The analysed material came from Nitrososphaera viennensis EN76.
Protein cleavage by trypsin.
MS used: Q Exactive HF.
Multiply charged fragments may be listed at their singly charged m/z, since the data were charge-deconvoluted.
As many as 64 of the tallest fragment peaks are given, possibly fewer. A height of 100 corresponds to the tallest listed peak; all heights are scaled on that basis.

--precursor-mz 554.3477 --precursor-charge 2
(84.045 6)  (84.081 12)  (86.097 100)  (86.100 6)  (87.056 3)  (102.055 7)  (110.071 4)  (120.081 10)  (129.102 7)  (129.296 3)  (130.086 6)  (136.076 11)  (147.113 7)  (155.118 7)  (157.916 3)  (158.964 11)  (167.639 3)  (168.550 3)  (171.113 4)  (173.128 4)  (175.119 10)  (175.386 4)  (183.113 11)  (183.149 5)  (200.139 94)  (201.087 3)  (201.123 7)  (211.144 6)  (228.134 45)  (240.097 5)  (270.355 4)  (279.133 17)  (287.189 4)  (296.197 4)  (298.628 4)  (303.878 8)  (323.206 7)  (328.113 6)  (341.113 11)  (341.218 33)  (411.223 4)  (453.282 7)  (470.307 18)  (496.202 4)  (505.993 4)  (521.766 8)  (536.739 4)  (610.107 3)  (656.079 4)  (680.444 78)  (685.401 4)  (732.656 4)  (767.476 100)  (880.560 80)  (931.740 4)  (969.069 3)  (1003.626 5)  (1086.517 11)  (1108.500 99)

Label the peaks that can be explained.
86.097: imm. L/I | 87.056: a(1) | 173.128: internal LS-CO | 175.119: y(1) | 183.113: internal LS-H2O | 183.149: internal PI-CO | 200.139: a(2) | 201.123: internal LS | 211.144: internal PI | 228.134: b(2) | 296.197: internal PVV | 323.206: b(3)-H2O | 341.218: b(3) | 411.223: b(4)-NH3 | 453.282: y(4)-NH3 | 470.307: y(4) | 680.444: y(6) | 767.476: y(7) | 880.560: y(8)

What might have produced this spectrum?
NLLSPIPVVR
Confidence: confident, 99%
Also possible: -

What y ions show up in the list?
y1, y4, y6, y7 and y8.

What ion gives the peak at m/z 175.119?
The m/z 175.119 peak is y(1), meaning the last residue (R), charge 1+.